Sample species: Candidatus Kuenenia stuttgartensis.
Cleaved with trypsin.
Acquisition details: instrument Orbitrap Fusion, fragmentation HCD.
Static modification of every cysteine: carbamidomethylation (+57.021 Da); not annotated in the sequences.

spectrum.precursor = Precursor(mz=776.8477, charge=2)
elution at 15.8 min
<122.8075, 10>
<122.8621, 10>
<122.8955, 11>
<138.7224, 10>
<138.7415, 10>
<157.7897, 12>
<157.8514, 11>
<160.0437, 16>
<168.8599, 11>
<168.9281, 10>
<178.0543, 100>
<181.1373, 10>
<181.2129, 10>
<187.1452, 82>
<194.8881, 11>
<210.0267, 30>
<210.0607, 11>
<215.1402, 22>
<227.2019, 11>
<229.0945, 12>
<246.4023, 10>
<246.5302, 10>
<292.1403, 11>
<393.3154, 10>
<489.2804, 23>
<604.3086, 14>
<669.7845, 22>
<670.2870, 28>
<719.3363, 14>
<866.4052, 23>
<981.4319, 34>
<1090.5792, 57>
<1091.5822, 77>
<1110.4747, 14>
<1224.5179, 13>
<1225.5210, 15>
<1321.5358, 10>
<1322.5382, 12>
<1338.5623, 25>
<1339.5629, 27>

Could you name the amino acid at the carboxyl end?
Lysine (K).

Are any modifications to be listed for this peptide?
Modifications to report: none.

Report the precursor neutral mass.
It comes to 1551.681 Da, via (m/z − 1.00728) × 2.

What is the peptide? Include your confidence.
TINNEDFDDARDK
Confidence: 99%

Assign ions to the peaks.
187.15: a2, 215.14: b2, 489.28: y4, 604.31: y5, 669.78: y11^2, 670.29: y11^2 iso1, 719.34: y6, 866.41: y7, 981.43: y8, 1110.47: y9, 1224.52: y10, 1225.52: y10 iso1, 1321.54: y11-NH3, 1322.54: y11-NH3 iso1, 1338.56: y11, 1339.56: y11 iso1

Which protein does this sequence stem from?
ATP-dependent zinc metalloprotease FtsH (FtsH, Q1Q1P0, Kuenenia stuttgartiensis), residues 423 to 435.